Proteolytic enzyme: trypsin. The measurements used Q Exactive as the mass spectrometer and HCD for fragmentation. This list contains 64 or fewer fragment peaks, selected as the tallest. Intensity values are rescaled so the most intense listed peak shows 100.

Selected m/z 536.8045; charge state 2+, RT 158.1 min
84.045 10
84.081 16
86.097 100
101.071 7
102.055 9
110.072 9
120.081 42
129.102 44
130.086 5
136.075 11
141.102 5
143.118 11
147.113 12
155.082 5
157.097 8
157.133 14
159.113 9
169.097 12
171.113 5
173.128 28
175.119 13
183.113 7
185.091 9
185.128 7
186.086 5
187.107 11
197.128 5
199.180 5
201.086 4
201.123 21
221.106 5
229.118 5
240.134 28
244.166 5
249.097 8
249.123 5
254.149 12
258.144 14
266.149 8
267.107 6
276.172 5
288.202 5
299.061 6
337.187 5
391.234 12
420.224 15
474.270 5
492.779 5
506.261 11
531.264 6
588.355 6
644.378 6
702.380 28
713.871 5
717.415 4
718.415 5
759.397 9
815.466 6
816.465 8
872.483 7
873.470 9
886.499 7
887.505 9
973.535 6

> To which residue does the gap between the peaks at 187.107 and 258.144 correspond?
Between the peaks lies a gap of 71.037, matching alanine (A), for which the residue mass is 71.037.

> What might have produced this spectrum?
VSALPVDPFK
Probability correct: 99%
Alternatives: none in contention

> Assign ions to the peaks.
84.081 -> immonium K-NH3, 86.097 -> immonium L/I, 120.081 -> immonium F, 129.102 -> y1-H2O, 130.086 -> y1-NH3, 147.113 -> y1, 157.133 -> int AL-CO, 159.113 -> a2, 169.097 -> b2-H2O, 185.128 -> int AL, 187.107 -> b2, 197.128 -> int PV, 240.134 -> b3-H2O, 258.144 -> b3, 276.172 -> y2-H2O, 391.234 -> y3, 506.261 -> y4, 702.380 -> y6, 815.466 -> y7, 886.499 -> y8, 973.535 -> y9

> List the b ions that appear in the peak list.
b2 and b3.

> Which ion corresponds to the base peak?
m/z 86.097 represents immonium L/I, namely the immonium ion of leucine or isoleucine.